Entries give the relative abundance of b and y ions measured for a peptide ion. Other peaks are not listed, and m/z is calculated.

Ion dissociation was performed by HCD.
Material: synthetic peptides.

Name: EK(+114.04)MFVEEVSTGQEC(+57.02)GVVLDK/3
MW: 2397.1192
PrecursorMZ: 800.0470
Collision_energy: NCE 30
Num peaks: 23
147.113 39 y1
262.140 82 y2
372.188 31 b2
375.224 97 y3
474.292 98 y4
503.228 34 b3
504.229 25 b7 2+
573.361 8 y5
603.295 9 y11 2+
630.382 42 y6
650.297 23 b4
749.365 51 b5
790.413 84 y7
878.408 51 b6
919.455 93 y8
1007.450 88 b7
1047.514 31 y9
1104.535 100 y10
1106.519 46 b8
1193.551 16 b9
1205.583 43 y11
1292.615 58 y12
1294.598 12 b10

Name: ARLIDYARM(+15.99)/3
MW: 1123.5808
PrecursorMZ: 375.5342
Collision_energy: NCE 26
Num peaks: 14
166.053 19 y1
197.099 4 y3 2+
228.146 28 b2
278.631 17 y4 2+
285.174 5 b5 2+
322.154 31 y2
341.230 52 b3
366.706 4 b6 2+
393.191 98 y3
454.314 37 b4
556.255 54 y4
569.341 100 b5
671.282 36 y5
732.404 9 b6

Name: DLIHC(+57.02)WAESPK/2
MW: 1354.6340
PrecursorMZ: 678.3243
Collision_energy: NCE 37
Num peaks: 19
147.113 29 y1
229.118 43 b2
244.166 100 y2
331.198 49 y3
342.202 2 b3
460.240 9 y4
479.261 26 b4
507.727 59 y8 2+
531.277 19 y5
564.269 8 y9 2+
639.292 25 b5
717.357 34 y6
825.371 12 b6
877.387 69 y7
896.408 17 b7
1014.446 51 y8
1025.451 15 b8
1112.483 6 b9
1127.530 7 y9

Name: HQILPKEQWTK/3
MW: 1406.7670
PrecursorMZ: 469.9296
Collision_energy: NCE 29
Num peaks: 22
147.113 41 y1
246.650 5 b4 2+
248.160 19 y2
266.125 54 b2
379.209 86 b3
423.745 11 b7 2+
434.240 16 y3
458.748 78 y7 2+
487.775 8 b8 2+
492.293 100 b4
515.290 8 y8 2+
562.298 16 y4
571.832 14 y9 2+
580.814 5 b9 2+
589.346 5 b5
631.338 8 b10 2+
635.861 19 y10 2+
691.341 62 y5
819.436 24 y6
916.489 59 y7
974.542 3 b8
1029.573 8 y8

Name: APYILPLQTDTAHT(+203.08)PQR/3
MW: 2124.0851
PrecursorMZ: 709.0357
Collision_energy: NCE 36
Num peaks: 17
169.097 73 b2
175.119 15 y1
303.178 2 y2
332.160 100 b3
400.230 73 y3
445.245 56 b4
558.329 17 b5
704.357 8 y4
784.389 14 y12 2+
840.931 3 y13 2+
841.416 17 y5
912.453 7 y6
1013.501 19 y7
1128.528 10 y8
1229.576 20 y9
1357.634 8 y10
1567.771 8 y12

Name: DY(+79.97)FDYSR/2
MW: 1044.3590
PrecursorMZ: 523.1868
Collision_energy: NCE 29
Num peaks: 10
175.119 14 y1
262.151 23 y2
344.158 1 y5 2+
359.064 59 b2
425.214 44 y3
506.132 4 b3
540.241 55 y4
621.159 6 b4
687.310 100 y5
930.339 6 y6

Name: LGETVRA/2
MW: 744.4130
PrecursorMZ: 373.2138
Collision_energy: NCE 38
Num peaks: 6
171.113 13 b2
246.156 9 y2
345.224 8 y3
446.272 30 y4
575.315 20 y5
632.336 100 y6

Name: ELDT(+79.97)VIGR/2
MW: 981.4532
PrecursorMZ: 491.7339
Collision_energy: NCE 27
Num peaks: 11
175.119 5 y1
232.140 65 y2
243.134 10 b2
345.224 100 y3
358.161 2 b3
370.671 3 y6 2+
427.213 6 y7 2+
444.293 21 y4
625.307 5 y5
740.334 21 y6
853.418 2 y7

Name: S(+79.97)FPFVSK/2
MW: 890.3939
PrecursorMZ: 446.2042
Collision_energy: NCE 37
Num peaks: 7
147.113 40 y1
234.145 92 y2
289.171 68 y5 2+
333.213 70 y3
480.282 58 y4
577.334 100 y5
724.403 5 y6

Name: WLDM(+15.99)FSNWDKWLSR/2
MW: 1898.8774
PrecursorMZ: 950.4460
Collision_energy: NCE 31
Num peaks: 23
175.119 25 y1
262.151 41 y2
300.171 20 b2
375.235 45 y3
415.198 26 b3
561.314 60 y4
562.233 15 b4
596.299 4 y9 2+
669.833 10 y10 2+
689.409 69 y5
709.301 10 b5
743.351 56 y11 2+
796.333 4 b6
800.864 94 y12 2+
804.436 38 y6
857.406 42 y13 2+
990.516 36 y7
1096.456 5 b8
1104.558 45 y8
1191.591 100 y9
1338.659 46 y10
1485.694 6 y11
1600.721 18 y12